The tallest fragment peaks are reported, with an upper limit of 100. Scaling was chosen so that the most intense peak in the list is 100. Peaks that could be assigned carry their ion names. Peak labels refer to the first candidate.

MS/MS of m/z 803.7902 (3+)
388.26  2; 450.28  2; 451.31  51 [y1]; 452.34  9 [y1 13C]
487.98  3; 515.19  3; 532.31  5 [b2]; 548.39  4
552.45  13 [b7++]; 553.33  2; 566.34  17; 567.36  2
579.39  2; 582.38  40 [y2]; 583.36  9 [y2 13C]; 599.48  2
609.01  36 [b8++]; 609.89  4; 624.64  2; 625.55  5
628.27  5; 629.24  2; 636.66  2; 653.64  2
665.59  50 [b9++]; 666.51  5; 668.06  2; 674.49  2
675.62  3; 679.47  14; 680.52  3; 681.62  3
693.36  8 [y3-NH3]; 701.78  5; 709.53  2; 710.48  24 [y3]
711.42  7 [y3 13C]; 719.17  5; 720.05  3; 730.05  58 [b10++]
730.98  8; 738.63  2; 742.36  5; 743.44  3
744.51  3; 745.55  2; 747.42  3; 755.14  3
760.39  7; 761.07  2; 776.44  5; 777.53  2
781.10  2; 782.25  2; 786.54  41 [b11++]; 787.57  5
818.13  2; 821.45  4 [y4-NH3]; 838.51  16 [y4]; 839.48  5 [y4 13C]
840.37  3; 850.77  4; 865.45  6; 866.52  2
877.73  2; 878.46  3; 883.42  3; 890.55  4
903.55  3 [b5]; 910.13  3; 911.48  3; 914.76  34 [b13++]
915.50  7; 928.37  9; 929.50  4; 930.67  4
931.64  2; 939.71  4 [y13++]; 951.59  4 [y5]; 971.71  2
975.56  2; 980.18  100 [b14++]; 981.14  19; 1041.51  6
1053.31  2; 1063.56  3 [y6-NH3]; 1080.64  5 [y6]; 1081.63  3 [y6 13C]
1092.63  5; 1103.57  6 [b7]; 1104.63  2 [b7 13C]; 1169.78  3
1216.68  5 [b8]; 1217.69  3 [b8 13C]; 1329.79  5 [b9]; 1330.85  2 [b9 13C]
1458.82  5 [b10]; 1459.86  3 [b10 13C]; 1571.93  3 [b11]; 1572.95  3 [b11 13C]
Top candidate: [+304.2071]-VQELEAELLELQQMK[+304.2071]
ID confidence: 0.99
Monoisotopic mass: 2408.3482 Da
Precursor error: +0.2 ppm
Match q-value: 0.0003

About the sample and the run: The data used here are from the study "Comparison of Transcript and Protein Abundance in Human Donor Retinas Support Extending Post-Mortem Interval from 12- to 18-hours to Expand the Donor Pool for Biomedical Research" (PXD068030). This sample is of Homo sapiens origin. The sample: material: retina (macular punch inferior to fovea); mixed in multiplex: post-mortem interval 12 h and 18 h, 7 donors; fraction: high pH fraction 26% acetonitrile. Digestion: trypsin. Instrument: Orbitrap Eclipse, CID. Expect fragment mass errors of up to 0.5 m/z.